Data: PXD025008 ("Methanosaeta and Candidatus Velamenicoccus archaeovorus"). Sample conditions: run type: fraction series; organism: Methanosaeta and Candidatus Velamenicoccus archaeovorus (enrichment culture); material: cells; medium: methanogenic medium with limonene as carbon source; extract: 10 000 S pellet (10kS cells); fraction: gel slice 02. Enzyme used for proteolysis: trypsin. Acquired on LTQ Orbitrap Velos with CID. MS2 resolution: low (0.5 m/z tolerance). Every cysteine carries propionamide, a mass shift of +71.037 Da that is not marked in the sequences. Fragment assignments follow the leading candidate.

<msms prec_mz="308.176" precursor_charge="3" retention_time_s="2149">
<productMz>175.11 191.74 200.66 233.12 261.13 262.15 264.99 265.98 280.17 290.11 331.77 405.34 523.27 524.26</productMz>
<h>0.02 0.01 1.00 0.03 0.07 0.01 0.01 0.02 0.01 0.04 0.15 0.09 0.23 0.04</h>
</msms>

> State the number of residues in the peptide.
7 residues long.

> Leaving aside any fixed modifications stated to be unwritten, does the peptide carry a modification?
No, none to report.

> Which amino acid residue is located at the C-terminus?
R, that is, arginine.

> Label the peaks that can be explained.
mz,ion
200.66,y3^2
331.77,y5^2
405.34,y6^2
261.13,b2
523.27,b4
233.12,a2
524.26,b4 M+1

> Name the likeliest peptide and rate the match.
LFFDPKR
Match probability: 99%

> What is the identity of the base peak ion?
The annotation at m/z 200.66 is y3^2, which stands for the last 3 residues (PKR), charge 2+.

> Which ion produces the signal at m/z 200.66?
m/z 200.66, ion y3^2, the last 3 residues (PKR), charge 2+.

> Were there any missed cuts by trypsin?
Yes, 1; the enzyme did not cut after K6.